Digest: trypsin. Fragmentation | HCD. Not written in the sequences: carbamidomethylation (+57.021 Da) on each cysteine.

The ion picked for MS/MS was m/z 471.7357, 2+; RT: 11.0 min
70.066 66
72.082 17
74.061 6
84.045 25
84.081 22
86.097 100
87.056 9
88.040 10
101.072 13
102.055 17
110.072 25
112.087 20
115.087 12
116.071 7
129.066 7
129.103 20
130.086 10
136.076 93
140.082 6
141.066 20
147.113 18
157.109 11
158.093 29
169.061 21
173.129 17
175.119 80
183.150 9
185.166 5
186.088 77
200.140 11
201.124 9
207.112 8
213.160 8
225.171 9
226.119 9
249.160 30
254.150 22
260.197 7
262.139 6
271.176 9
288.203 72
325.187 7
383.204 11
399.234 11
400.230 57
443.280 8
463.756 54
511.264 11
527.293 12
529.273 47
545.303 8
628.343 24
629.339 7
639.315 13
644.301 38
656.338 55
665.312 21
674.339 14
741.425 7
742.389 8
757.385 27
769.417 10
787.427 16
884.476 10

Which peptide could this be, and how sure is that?
ANLDEPQR (prob. 0.99)

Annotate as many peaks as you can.
175.119,y1
400.230,y3
529.273,y4
644.301,y5
757.385,y6
186.088,b2
157.109,y1-H2O
383.204,y3-NH3
511.264,y4-H2O
169.061,b2-NH3
158.093,a2
271.176,a3
70.066,imm P
84.045,imm E-H2O
86.097,imm L/I
87.056,imm N
88.040,imm D
101.072,imm Q
102.055,imm E
112.087,imm R-NH3

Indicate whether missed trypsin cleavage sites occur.
No, none.

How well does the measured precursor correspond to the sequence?
We calculate m/z 471.7356, so the error is +0.2 ppm.

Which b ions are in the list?
b2.

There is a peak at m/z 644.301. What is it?
At m/z 644.301 the ion is y5, which denotes the last 5 residues (DEPQR), charge 1+.